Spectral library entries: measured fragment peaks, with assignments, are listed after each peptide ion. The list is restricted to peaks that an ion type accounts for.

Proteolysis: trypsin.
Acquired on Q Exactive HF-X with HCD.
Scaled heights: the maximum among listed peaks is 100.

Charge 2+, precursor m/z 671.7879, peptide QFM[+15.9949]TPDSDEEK
101.073, 7 (a1)
120.083, 5 (imm. F)
129.104, 20 (y1-H2O)
130.088, 7 (y1-NH3)
147.115, 22 (y1)
221.098, 6 (internal M[+15.9949]T-CO)
248.143, 26 (a2)
249.093, 9 (internal M[+15.9949]T)
259.110, 5 (b2-NH3)
276.137, 8 (b2)
276.161, 11 (y2)
387.193, 9 (y3-H2O)
406.148, 65 (b3-NH3)
410.174, 7 (y7 2+)
423.175, 6 (b3)
506.211, 5 (b4-H2O)
507.198, 10 (b4-NH3)
520.228, 5 (y4)
525.210, 8 (y9-H2O 2+)
544.195, 5 (internal PDSDE)
607.265, 24 (y5)
662.780, 85 (prec-H2O 2+)
718.300, 5 (b6-H2O)
722.295, 10 (y6)
819.347, 100 (y7)
902.388, 5 (y8-H2O)
920.392, 39 (y8)
1003.436, 10 (y9-CH4SO)
1049.409, 6 (b9-H2O)
1067.433, 20 (y9)
Posterior probability: 99%

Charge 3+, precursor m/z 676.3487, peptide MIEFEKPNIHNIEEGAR
102.057, 9 (imm. E)
104.054, 18 (imm. M)
110.073, 15 (imm. H)
120.083, 8 (imm. F)
158.095, 14 (y1-NH3)
175.121, 10 (y1)
217.140, 100 (a2)
240.137, 13 (internal EK-H2O)
243.136, 6 (internal IE)
245.135, 31 (b2)
258.148, 7 (internal EK)
303.181, 7 (y3)
374.179, 13 (b3)
432.226, 7 (y4)
463.233, 6 (y8 2+)
561.270, 10 (y5)
594.971, 10 (y15 3+)
625.326, 25 (y11 2+)
632.668, 7 (y16 3+)
674.355, 9 (y6)
689.376, 19 (y12 2+)
753.897, 8 (y13 2+)
788.399, 21 (y7)
827.430, 22 (y14 2+)
882.947, 11 (y15-H2O 2+)
883.447, 13 (y15-NH3 2+)
891.953, 38 (y15 2+)
925.458, 12 (y8)
948.496, 8 (y16 2+)
1249.643, 28 (y11)
Posterior probability: 99%